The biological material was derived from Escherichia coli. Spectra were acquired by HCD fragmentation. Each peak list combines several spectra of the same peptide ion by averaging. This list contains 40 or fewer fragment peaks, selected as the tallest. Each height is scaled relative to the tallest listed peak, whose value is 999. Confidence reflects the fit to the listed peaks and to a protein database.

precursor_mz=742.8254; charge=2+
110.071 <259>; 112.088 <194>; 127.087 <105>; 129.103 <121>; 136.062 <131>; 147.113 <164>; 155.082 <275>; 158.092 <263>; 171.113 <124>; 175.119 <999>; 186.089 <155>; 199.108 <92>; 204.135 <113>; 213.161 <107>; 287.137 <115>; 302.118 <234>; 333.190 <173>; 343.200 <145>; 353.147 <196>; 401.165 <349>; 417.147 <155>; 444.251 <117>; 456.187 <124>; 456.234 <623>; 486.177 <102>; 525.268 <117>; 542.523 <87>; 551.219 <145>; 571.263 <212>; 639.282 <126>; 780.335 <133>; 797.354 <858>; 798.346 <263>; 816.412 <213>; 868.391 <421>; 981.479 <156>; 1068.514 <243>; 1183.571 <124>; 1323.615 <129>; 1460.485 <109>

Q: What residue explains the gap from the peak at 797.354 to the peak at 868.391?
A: The match is alanine (A): gap 71.037, residue mass 71.037.

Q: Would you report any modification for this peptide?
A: Yes, record oxidation on M3.

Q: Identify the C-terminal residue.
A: R, that is, arginine.

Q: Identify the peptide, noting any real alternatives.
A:
- PGM(+15.99)DSLAPEDGSHR (0.99)

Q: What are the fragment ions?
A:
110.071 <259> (immonium H); 112.088 <194> (immonium R-NH3); 127.087 <105> (a2); 129.103 <121> (?); 136.062 <131> (?); 147.113 <164> (?); 155.082 <275> (b2); 158.092 <263> (y1-NH3); 171.113 <124> (?); 175.119 <999> (y1); 186.089 <155> (?); 199.108 <92> (?); 204.135 <113> (?); 213.161 <107> (?); 287.137 <115> (?); 302.118 <234> (b3); 333.190 <173> (?); 343.200 <145> (?); 353.147 <196> (b4-CH4SO); 401.165 <349> (?); 417.147 <155> (b4); 444.251 <117> (?); 456.187 <124> (?); 456.234 <623> (y4); 486.177 <102> (?); 525.268 <117> (?); 542.523 <87> (?); 551.219 <145> (?); 571.263 <212> (y5); 639.282 <126> (?); 780.335 <133> (y7-NH3); 797.354 <858> (y7); 798.346 <263> (y7 isotope); 816.412 <213> (?); 868.391 <421> (y8); 981.479 <156> (y9); 1068.514 <243> (y10); 1183.571 <124> (?); 1323.615 <129> (y13-CH4SO); 1460.485 <109> (?)